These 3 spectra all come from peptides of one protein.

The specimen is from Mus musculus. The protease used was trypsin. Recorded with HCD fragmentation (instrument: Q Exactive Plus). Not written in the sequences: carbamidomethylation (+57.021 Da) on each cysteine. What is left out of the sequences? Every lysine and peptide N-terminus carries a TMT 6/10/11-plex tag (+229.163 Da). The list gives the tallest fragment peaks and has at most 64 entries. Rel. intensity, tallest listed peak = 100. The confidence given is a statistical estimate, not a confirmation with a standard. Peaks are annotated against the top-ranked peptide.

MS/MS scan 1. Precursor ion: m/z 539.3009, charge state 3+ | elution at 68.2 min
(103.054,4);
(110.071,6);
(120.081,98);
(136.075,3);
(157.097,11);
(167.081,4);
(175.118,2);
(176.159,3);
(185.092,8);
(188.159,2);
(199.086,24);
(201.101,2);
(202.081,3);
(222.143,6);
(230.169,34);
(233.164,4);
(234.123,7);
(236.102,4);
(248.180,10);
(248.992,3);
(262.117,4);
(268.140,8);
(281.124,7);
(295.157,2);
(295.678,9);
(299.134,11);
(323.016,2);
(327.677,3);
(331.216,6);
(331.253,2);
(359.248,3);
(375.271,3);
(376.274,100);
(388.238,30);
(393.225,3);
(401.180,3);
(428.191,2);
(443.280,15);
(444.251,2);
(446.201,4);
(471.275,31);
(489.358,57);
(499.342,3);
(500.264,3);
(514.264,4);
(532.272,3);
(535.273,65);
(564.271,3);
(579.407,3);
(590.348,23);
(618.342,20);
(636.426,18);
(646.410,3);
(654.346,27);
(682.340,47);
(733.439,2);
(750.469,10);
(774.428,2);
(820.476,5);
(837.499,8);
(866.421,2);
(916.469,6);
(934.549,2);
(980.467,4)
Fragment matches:
376.27 y1 +K
489.36 y2 +I
636.43 y3 +F
750.47 y4 +N
837.50 y5 +S
934.55 y6 +P
331.22 b1 +T
388.24 b2 +G
535.27 b3 +M(ox)
682.34 b4 +F
866.42 b6 +PS
980.47 b7 +N
359.25 y1-NH3
733.44 y4-NH3
820.48 y5-NH3
471.28 b3-CH4SO
618.34 b4-CH4SO
916.47 b7-CH4SO
654.35 a4
157.10 internal PS-CO
167.08 internal PS-H2O
185.09 internal PS
202.08 internal SN
234.12 internal NF-CO
262.12 internal NF
281.12 internal PSN-H2O
299.13 internal PSN
446.20 internal FPSN
120.08 immonium F
230.17 cleaved tag
Proposed peptide: TGM(ox)FPSNFIK
Confidence in the match: 99%

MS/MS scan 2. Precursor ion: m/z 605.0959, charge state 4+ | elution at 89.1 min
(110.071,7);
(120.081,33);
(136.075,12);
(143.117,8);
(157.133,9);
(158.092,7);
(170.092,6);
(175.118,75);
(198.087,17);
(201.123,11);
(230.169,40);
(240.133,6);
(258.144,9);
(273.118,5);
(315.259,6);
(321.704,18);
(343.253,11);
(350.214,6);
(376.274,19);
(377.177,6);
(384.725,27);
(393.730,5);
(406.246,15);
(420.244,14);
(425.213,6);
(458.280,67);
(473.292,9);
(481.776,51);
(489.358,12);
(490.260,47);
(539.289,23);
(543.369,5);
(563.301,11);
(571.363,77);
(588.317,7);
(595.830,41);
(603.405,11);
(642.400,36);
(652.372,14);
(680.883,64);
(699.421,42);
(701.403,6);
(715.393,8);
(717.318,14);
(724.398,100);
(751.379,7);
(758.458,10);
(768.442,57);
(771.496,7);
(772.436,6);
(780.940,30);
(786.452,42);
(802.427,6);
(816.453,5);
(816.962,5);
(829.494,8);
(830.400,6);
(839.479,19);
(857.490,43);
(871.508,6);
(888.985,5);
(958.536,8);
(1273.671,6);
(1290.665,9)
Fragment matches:
175.12 y1 +R
377.18 y3 +SD
490.26 y4 +L
481.78 y6²⁺ +KD
539.29 y7²⁺ +D
595.83 y8²⁺ +L
652.37 y9²⁺ +I
680.88 y10²⁺ +G
724.40 y11²⁺ +S
780.94 y12²⁺ +L
816.45 y13²⁺ +A
343.25 b1 +I
458.28 b2 +D
571.36 b3 +L
642.40 b4 +A
699.42 b5 +G
786.45 b6 +S
857.49 b7 +A
158.09 y1-NH3
273.12 y2-NH3
715.39 y11-H2O²⁺
768.44 b6-H2O
839.48 b7-H2O
315.26 a1
543.37 a3
758.46 a6
829.49 a7
201.12 internal LS
240.13 internal LSG-H2O
258.14 internal LSG
473.29 internal DK
588.32 internal DKD
701.40 internal LDKD
230.17 cleaved tag
816.96 y13²⁺ 13C
Proposed peptide: IDLAGSALSGILDKDLSDR
Confidence in the match: 99%

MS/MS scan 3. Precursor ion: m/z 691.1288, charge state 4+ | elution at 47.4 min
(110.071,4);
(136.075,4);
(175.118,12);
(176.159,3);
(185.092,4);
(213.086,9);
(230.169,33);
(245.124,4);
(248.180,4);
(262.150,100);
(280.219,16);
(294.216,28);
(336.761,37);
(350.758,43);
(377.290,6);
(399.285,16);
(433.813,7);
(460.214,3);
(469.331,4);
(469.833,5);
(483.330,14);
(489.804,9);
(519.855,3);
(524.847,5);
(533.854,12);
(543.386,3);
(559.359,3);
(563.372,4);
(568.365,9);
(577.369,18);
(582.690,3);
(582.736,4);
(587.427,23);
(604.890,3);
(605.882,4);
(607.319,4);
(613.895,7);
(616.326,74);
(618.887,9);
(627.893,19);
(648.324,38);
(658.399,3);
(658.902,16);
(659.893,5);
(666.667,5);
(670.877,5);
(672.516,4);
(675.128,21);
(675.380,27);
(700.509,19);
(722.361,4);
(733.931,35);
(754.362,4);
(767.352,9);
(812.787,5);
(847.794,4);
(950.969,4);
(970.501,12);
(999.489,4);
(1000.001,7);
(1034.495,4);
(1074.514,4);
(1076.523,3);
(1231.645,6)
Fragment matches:
175.12 y1 +R
262.15 y2 +S
648.32 y9²⁺
754.36 y11²⁺ +PD
587.43 b1 +K
294.22 b1²⁺
700.51 b2 +L
350.76 b2²⁺
399.29 b3²⁺ +P
483.33 b5²⁺ +PA
533.85 b6²⁺ +T
577.37 b7²⁺ +S
627.89 b8²⁺ +T
733.93 b10²⁺ +PD
245.12 y2-NH3
460.21 y4-CH4SO
1231.65 y9-CH4SO
616.33 y9-CH4SO²⁺
722.36 y11-CH4SO²⁺
524.85 b6-H2O²⁺
568.37 b7-H2O²⁺
618.89 b8-H2O²⁺
672.52 a2
675.13 parent-CH4SO⁴⁺
185.09 internal PS
213.09 internal PD
675.38 internal SKTE
230.17 cleaved tag
Proposed peptide: KLPPATSTPDPSKTEM(ox)DSR
Confidence in the match: 99%

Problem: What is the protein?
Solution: SH3 domain-containing kinase-binding protein 1 (Sh3kbp1, Q8R550).

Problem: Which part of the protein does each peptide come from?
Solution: TGMFPSNFIK (144-153), KLPPATSTPDPSKTEMDSR (291-309), IDLAGSALSGILDKDLSDR (483-501).

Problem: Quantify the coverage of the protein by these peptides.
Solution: The peptides include 48 of the 709 residues of the protein (7%).